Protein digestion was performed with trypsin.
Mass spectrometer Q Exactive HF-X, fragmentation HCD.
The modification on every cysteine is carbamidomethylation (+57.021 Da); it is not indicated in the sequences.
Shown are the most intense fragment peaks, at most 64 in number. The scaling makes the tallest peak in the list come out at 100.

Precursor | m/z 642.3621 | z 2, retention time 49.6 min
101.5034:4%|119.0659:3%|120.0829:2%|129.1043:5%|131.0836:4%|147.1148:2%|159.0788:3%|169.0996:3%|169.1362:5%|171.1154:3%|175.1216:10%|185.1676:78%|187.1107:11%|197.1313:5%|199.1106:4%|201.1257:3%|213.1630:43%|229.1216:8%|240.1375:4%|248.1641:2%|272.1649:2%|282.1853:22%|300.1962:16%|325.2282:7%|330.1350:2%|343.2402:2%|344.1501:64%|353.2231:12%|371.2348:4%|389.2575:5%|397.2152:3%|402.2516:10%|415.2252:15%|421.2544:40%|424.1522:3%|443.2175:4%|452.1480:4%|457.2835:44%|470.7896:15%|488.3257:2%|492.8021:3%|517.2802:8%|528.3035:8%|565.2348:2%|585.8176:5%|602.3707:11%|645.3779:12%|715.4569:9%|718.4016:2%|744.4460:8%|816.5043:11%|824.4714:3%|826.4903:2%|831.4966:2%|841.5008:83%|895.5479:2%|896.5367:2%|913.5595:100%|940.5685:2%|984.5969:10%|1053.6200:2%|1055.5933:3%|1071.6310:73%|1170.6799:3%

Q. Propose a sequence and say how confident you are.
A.
#1 LDDVPVKDINR | 99%

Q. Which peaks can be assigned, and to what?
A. 841.50 [y7] | 344.15 [b3] | 421.25 [y7(2+)] | 415.23 [a4] | 470.79 [y8(2+)] | 645.38 [y5] | 175.12 [y1] | 402.25 [y3] | 229.12 [b2] | 528.30 [y9(2+)] | 744.45 [y6] | 517.28 [y4] | 325.23 [int(PVK)] | 585.82 [y10(2+)] | 443.22 [b4] | 201.13 [a2] | 1055.59 [y9] | 824.47 [y7-NH3] | 940.57 [y8] | 330.14 [int(DDV)]

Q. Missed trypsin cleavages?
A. Missed sites: 1, after K7.

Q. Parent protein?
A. ATP synthase subunit alpha (atpA, A0A1D2K0N9, Brochothrix thermosphacta), residues 445 to 455.

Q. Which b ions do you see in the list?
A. b2, b3 and b4.